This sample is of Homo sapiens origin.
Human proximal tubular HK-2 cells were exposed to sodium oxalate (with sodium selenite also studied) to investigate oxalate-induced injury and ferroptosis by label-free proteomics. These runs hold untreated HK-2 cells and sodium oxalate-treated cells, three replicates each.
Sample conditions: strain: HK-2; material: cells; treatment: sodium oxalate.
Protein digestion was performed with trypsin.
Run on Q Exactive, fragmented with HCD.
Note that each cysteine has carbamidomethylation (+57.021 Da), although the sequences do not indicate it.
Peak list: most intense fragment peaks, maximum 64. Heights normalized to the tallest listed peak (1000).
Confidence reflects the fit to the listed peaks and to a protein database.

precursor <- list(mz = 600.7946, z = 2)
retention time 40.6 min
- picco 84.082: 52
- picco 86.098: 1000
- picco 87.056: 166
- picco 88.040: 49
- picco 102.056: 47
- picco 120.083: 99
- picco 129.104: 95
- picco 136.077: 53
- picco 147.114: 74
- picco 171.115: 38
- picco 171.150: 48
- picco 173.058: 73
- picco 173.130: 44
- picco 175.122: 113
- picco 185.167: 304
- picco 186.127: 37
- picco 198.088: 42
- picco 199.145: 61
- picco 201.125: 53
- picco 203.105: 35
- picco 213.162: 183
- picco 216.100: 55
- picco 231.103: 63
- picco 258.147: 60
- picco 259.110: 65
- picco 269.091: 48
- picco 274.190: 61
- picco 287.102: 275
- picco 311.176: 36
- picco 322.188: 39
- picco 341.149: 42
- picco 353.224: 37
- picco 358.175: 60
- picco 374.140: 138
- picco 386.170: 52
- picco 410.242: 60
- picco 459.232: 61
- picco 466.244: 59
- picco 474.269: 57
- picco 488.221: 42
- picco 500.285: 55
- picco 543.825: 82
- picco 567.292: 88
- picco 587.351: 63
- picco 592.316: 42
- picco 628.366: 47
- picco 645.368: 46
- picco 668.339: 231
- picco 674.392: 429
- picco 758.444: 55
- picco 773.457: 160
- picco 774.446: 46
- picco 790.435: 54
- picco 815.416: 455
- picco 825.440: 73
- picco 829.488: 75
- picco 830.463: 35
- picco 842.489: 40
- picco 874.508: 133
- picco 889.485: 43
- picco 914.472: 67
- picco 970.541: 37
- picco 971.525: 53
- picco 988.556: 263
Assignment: DGNVFTTGFSR, almost certain
Modified residues: none
Molecular formula: C52H77N15O18
Calculated monoisotopic mass: 1199.5571 Da
Intensity explained: 29%
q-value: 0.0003
Protein: Coronin-1C (CORO1C, Q9ULV4)
Species: Homo sapiens
Measured neutral mass: 1199.575 Da
Specificity: one end was not made by the enzyme
Order taken from the database: D1-G2, G8-S10
Fragment ions: 87.056 is immonium N, 88.040 is a1, 120.083 is immonium F, 173.058 is b2, 175.122 is y1, 259.110 is a3, 269.091 is b3-18, 287.102 is b3, 358.175 is a4, 386.170 is b4, 466.244 is y4, 567.292 is y5, 668.339 is y6, 815.416 is y7, 914.472 is y8